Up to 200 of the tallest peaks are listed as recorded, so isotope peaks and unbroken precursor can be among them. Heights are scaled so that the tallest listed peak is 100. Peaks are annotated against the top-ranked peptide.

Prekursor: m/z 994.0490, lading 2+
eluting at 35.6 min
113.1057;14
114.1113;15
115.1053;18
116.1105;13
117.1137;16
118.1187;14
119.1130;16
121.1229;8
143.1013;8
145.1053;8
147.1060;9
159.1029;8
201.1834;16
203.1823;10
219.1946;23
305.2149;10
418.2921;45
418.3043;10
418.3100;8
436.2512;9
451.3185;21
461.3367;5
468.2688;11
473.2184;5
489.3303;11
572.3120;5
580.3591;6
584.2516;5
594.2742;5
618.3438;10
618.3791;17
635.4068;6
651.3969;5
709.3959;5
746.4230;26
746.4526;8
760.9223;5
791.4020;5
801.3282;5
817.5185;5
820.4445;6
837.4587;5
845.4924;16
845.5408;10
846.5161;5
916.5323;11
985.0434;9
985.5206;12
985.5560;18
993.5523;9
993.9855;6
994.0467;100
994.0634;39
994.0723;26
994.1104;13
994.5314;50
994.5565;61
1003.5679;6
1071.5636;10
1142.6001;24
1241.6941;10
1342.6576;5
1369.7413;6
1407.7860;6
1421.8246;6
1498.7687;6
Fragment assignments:
451.3185	y1+ +K[iTRAQ8plex]
580.3591	y2+ +E
709.3959	y3+ +E
837.4587	y4+ +Q
1071.5636	y6+ +SF
1142.6001	y7+ +A
1369.7413	y9+ +QV
1498.7687	y10+ +E
418.2921	b1+ +[iTRAQ8plex]-I
489.3303	b2+ +A
618.3791	b3+ +E
746.4230	b4+ +Q
845.4924	b5+ +V
916.5323	b6+ +A
1003.5679	b7+ +S
820.4445	y4-NH3+
985.5560	b7-H2O+
461.3367	a2+
985.0434	p-H2O++
985.5206	p-NH3++
994.0467	p++
113.1057	reporter ion
114.1113	reporter ion
115.1053	reporter ion
116.1105	reporter ion
117.1137	reporter ion
118.1187	reporter ion
119.1130	reporter ion
121.1229	reporter ion
Possible sequences:
1. [iTRAQ8plex]-IAEQVASFQEEK[iTRAQ8plex]: 99%
Modified residues: an iTRAQ 8-plex tag on the N-terminus and an iTRAQ 8-plex tag on K12
Precursor error: -2.5 ppm
Source protein: Catenin alpha-1 (Ctnna1, P26231)
Protein positions: 684-695
Protein's organism: Mus musculus
Neutral mass: 1986.083 Da

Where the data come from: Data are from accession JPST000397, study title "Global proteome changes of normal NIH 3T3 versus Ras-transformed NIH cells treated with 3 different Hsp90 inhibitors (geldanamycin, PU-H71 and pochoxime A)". The sample originates from Mus musculus. Sample conditions: material: cultured fibroblast cells; time: 24 h treatment; medium: DMEM with 10% fetal bovine serum; mixed in run: normal NIH-3T3 and Ras-transformed NIH-3T3 cells treated with vehicle (DMSO), geldanamycin, PU-H71 or pochoxime A. Digested with trypsin. Instrument = TripleTOF 5600.